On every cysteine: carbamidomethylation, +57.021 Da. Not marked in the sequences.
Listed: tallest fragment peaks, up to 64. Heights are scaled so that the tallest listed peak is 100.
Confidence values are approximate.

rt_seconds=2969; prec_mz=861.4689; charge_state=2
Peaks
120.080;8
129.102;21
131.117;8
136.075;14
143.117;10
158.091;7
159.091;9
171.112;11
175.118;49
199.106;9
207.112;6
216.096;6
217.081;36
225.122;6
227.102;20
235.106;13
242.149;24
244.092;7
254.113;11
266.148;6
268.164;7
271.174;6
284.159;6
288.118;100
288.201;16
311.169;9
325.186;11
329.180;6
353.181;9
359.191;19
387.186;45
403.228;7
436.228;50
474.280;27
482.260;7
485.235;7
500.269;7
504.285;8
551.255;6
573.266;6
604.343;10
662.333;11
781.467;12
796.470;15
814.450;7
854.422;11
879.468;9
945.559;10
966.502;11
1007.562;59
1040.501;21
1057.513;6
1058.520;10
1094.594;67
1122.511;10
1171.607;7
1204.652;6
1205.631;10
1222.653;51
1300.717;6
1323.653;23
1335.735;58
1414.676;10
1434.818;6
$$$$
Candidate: SEAVLQSPEFAIFRK
Confidence: 99%
PTMs: none | Intensity explained: 56% | From protein: Dystrophin (DMD, P11532) | Species: Homo sapiens
Fragment annotation:
120.080	Imm-F
129.102	y_1-H2O+
143.117	internal-AV-CO
171.112	internal-AV
199.106	internal-PE-CO
216.096	internal-QS
217.081	b_2+
227.102	internal-PE
242.149	internal-LQ
288.118	b_3+
311.169	internal-LQS-H2O
329.180	internal-LQS
359.191	a_4+
387.186	b_4+
482.260	b_5-H2O+
500.269	b_5+
504.285	y_8++
781.467	y_6+
1007.562	y_8+
1094.594	y_9+
1204.652	y_10-H2O+
1205.631	y_10-NH3+
1222.653	y_10+
1335.735	y_11+

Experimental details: Sample species: Homo sapiens. Sample conditions: clinical group: histologically normal; time: fetal; material: heart; extract: basic reversed-phase peptide fractionation; method: basic reversed-phase fractionation, LTQ Orbitrap Elite; fraction: 28. Digestion: trypsin. How were the ions fragmented? By HCD.